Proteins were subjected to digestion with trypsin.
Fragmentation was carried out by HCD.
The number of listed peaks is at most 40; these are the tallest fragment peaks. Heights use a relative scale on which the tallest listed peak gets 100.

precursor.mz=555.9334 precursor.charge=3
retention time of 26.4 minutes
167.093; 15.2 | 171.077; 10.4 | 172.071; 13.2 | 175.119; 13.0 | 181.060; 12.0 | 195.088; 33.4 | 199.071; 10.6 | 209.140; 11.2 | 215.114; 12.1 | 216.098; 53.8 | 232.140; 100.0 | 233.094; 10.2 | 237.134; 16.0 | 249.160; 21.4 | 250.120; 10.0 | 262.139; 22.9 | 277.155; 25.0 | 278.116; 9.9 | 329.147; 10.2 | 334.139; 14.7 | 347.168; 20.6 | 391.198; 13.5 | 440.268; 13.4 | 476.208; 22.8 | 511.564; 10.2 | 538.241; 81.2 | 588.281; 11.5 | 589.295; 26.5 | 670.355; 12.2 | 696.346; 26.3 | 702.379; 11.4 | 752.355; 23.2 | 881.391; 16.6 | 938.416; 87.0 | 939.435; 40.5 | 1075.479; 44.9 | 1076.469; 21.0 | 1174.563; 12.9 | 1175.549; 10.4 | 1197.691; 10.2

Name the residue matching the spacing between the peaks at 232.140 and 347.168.
The step is 115.028; aspartate (D) has residue mass 115.027 and matches it.

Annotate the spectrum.
y1 +R 175.119, y2 +G 232.140, y3 +D 347.168, y4 +E 476.208, y5 +L 589.295, y6 +Y 752.355, y7 +E 881.391, y8 +G 938.416, y9 +H 1075.479, y9++ 538.241, y10 +V 1174.563, b2 +TN 216.098, y2-NH3 215.114, b2-NH3 199.071, HG-CO internal 167.093, HG internal 195.088, VH-CO internal 209.140, VH internal 237.134, YL-CO internal 249.160, NY-CO internal 250.120, YL internal 277.155, NY internal 278.116, NYL internal 391.198

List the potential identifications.
TNYLVHGEYLEDGR
Reliability: high

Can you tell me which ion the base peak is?
That's y2 at m/z 232.140, in other words the last 2 residues (GR), charge 1+.